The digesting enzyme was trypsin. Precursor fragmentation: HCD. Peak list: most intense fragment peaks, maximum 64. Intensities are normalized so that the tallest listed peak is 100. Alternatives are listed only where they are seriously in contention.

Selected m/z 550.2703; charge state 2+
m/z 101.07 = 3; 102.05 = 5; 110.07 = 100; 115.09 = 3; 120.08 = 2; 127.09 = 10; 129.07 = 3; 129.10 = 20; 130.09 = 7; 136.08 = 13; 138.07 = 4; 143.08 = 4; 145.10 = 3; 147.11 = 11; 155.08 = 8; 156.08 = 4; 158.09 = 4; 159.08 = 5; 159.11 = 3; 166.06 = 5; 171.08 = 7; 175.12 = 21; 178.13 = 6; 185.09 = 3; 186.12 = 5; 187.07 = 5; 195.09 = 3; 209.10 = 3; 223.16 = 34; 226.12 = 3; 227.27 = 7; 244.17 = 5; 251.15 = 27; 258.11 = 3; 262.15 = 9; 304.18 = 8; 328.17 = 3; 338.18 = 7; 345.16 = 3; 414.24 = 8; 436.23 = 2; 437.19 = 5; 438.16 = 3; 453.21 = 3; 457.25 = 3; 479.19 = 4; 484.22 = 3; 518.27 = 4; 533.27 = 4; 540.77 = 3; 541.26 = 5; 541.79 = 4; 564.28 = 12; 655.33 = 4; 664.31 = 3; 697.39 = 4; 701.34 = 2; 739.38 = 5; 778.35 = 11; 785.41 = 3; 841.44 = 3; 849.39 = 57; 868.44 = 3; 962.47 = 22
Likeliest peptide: HLANMAAESR
Match confidence: 0.99
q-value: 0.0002 | Precursor neutral mass: 1098.526 Da
Ions assigned:
y1 175.12
y2 262.15
y5 533.27
y6 664.31
y7 778.35
y8 849.39
y9 962.47
b2 251.15
b4 436.23
y1-NH3 158.09
b3-H2O 304.18
a2 223.16
precursor-H2O 2+ 541.26
int. AA-CO 115.09
int. AA 143.08
immonium E 102.05
immonium H 110.07